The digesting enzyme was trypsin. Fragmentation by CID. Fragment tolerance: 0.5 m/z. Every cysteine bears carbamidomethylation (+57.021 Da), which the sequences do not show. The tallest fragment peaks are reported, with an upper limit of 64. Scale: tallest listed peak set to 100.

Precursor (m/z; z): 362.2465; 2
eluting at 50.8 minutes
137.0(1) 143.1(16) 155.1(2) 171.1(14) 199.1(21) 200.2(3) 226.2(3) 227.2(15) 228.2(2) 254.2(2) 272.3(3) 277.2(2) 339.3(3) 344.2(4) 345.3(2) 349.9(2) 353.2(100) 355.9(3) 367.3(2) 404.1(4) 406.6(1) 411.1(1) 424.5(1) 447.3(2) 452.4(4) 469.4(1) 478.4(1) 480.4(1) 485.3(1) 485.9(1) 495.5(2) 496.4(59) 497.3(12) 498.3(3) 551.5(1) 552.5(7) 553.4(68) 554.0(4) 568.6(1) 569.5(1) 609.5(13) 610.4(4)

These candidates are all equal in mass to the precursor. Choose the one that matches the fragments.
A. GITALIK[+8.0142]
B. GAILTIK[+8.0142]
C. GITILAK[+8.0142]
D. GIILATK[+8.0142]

C (GITILAK[+8.0142]). Ion matches (b and y): 7 for A, 2 for B, 10 for C and 5 for D.

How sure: high
Fragment annotation: a2 143.1, y1 155.1, b2 171.1, y2 226.2, b3 272.3, y3 339.3, parent-H2O++ 353.2, y4 452.4, b5 498.3, y5 553.4